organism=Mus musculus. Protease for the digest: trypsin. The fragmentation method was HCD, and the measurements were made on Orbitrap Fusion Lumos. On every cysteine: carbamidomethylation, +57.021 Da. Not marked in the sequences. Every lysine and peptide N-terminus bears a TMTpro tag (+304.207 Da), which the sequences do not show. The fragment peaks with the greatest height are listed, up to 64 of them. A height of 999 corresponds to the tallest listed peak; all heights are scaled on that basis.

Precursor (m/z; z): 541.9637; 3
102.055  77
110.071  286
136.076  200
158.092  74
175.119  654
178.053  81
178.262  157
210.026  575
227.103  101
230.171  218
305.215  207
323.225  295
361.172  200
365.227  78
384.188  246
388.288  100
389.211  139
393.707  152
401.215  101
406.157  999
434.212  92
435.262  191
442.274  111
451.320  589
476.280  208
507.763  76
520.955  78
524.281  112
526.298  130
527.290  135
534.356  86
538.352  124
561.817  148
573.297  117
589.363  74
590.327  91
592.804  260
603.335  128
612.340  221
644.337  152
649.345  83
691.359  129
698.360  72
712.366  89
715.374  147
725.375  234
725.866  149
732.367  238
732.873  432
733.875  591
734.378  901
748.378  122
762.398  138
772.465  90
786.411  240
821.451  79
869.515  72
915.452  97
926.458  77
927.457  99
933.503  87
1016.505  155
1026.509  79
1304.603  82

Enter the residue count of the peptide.
Length: 12 residues.

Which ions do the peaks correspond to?
| m/z | ion |
|---|---|
| 102.055 | E immonium |
| 158.092 | y1-NH3 |
| 175.119 | y1 |
| 305.215 | intact tag |
| 384.188 | y3-NH3 |
| 393.707 | y8++ |
| 401.215 | y3 |
| 526.298 | b7++ |
| 561.817 | b8++ |
| 573.297 | y5 |
| 603.335 | b9-H2O++ |
| 612.340 | b9++ |
| 644.337 | y6 |
| 715.374 | y7 |
| 786.411 | y8 |
| 821.451 | b4-NH3 |
| 915.452 | y9 |
| 1016.505 | y10 |

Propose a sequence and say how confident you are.
FRTEAAAATPQ[Deamidated]R 0.98

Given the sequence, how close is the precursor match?
By calculation the m/z is 541.9640, which means an error of -0.5 ppm.